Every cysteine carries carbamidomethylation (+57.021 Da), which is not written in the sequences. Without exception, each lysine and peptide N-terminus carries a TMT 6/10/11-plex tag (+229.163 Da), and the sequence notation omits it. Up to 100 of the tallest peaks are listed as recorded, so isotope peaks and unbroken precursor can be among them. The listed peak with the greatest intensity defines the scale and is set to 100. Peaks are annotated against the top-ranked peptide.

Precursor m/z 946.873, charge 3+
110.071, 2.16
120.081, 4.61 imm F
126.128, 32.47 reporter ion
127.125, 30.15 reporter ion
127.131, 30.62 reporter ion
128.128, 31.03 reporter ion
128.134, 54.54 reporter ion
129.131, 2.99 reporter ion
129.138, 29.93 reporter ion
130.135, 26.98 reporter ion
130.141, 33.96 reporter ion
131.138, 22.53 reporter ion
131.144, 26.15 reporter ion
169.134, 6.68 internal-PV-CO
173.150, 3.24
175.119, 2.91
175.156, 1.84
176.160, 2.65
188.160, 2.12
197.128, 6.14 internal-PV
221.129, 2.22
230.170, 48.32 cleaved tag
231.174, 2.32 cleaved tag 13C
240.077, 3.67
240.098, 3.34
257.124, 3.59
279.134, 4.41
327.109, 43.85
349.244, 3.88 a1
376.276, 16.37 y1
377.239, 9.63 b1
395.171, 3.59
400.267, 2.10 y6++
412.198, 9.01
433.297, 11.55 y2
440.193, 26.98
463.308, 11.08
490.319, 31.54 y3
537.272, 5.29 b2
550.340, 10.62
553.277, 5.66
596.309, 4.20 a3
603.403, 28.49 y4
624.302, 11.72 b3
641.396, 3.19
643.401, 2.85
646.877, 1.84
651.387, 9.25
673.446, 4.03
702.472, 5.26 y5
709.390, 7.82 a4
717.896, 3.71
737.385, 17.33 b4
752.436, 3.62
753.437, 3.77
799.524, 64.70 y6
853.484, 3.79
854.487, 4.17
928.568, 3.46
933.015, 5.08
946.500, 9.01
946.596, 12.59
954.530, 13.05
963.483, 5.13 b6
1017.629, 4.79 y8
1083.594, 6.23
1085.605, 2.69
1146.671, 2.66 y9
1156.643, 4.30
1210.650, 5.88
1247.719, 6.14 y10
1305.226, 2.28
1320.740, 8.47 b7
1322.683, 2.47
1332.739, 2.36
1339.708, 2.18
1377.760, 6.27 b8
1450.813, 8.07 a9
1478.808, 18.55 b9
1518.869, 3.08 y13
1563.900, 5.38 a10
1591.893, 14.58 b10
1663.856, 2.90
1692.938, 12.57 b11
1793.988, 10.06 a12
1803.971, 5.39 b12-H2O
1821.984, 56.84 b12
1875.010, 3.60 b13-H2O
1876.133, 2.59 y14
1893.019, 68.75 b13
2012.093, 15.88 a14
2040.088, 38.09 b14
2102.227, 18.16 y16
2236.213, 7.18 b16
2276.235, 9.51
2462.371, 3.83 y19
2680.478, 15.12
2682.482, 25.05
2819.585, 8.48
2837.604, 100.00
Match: FCSLPEKGTLTEAFPVLGGK (confidence 0.99)
PTMs: only the fixed ones
Monoisotopic mass: 2837.5970 Da
Share of listed intensity explained: 69%

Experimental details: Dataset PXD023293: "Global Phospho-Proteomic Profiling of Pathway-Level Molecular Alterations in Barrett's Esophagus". Organism of origin: Homo sapiens. Sample details: material: esophageal biopsy; multiplexed: Barrett's esophagus, paired adjacent normal and non-Barrett's control biopsies. The protease used was trypsin. Instrument = Q Exactive HF-X. Fragment peaks have been charge-reduced to 1+ wherever their charge could be determined.